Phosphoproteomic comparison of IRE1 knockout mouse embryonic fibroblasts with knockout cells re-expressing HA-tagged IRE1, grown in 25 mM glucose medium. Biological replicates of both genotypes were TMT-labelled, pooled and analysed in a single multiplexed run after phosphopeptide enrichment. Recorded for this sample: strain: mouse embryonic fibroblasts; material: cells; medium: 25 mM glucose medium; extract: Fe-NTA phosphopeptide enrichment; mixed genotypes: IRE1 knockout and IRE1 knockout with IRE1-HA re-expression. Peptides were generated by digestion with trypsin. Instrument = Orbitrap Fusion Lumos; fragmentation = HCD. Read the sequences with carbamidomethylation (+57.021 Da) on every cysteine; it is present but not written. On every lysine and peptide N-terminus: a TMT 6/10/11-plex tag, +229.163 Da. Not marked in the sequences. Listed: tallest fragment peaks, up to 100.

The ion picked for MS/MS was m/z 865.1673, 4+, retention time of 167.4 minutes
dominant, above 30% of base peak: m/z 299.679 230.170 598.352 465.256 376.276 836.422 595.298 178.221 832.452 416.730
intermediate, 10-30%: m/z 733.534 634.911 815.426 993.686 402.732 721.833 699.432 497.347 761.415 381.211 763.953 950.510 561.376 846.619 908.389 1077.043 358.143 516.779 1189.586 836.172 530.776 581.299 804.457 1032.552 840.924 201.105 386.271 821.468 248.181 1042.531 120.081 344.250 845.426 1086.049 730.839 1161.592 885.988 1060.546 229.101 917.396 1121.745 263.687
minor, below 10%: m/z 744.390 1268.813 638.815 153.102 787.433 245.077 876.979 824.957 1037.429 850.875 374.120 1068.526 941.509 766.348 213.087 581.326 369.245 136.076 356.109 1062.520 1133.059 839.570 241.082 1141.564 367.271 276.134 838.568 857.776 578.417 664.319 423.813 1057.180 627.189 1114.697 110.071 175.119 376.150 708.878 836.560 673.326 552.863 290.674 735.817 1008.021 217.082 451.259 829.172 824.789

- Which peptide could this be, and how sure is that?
  RPDYAPMESS[+79.9663]DEEDEEFQFIKK
Confidence: probable
Also possible: RPDYAPMES[+79.9663]SDEEDEEFQFIKK, outside chance
The site of the modification is ambiguous.

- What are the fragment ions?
  376.28: y(1), 733.53: y(2), 367.27: y(2)^2, 846.62: y(3), 423.81: y(3)^2, 993.69: y(4), 497.35: y(4)^2, 1121.75: y(5), 561.38: y(5)^2, 1268.81: y(6), 634.91: y(6)^2, 699.43: y(7)^2, 763.95: y(8)^2, 821.47: y(9)^2, 885.99: y(10)^2, 950.51: y(11)^2, 1008.02: y(12)^2, 386.27: b(1), 598.35: b(3), 299.68: b(3)^2, 761.42: b(4), 381.21: b(4)^2, 832.45: b(5), 416.73: b(5)^2, 465.26: b(6)^2, 1060.55: b(7), 530.78: b(7)^2, 1189.59: b(8), 595.30: b(8)^2, 638.82: b(9)^2, 552.86: y(5)-NH3^2, 876.98: y(10)-H2O^2, 941.51: y(11)-H2O^2, 1086.05: y(14)-H3PO4^2, 581.33: b(3)-NH3, 290.67: b(3)-H2O^2, 744.39: b(4)-NH3, 815.43: b(5)-NH3, 1042.53: b(7)-H2O, 673.33: b(10)-H3PO4^2, 730.84: b(11)-H3PO4^2, 917.40: b(14)-H3PO4^2, 804.46: a(5), 1032.55: a(7), 1161.59: a(8), 201.11: int PM-CO, 213.09: int PD, 217.08: int ES, 229.10: int PM, 245.08: int DE, 276.13: int FQ, 356.11: int DEE-H2O, 358.14: int PME, 374.12: int DEE, 376.15: int PDY, 120.08: immonium F, 136.08: immonium Y, 230.17: tag ion

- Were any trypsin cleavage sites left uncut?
  The peptide has 1, after K21.

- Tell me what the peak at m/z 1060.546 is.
  The peak at m/z 1060.546 is assigned to b(7), which represents the first 7 residues (RPDYAPM), charge 1+.